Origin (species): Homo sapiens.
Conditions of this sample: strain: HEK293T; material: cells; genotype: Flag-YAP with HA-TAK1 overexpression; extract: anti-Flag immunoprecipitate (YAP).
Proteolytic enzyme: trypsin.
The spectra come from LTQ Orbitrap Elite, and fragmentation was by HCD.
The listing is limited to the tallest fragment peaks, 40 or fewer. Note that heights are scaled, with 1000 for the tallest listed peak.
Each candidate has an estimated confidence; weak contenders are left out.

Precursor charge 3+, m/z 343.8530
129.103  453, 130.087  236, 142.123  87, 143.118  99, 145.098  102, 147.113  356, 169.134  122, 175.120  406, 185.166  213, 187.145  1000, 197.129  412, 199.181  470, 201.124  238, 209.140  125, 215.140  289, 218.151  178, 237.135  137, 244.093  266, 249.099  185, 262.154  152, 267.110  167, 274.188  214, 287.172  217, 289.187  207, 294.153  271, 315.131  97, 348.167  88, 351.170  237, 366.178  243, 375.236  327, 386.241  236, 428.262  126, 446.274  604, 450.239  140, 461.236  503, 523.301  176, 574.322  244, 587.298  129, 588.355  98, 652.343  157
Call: TLVEHVGM(ox)K
Estimated confidence: almost certain
Formula: C44H76N12O14S; Calculated monoisotopic mass: 1028.5325 Da; Bond coverage: 6 of 8; Precursor neutral mass: 1028.537 Da
Assigned peaks: 129.103 = y(1)-18; 130.087 = y(1)-17; 147.113 = y(1); 187.145 = a(2); 197.129 = b(2)-18; 215.140 = b(2); 287.172 = y(3)-64; 294.153 = y(2); 348.167 = internal-VEH-18; 351.170 = y(3); 366.178 = internal-VEH; 386.241 = y(4)-64; 450.239 = y(4); 523.301 = y(5)-64; 587.298 = y(5); 652.343 = y(6)-64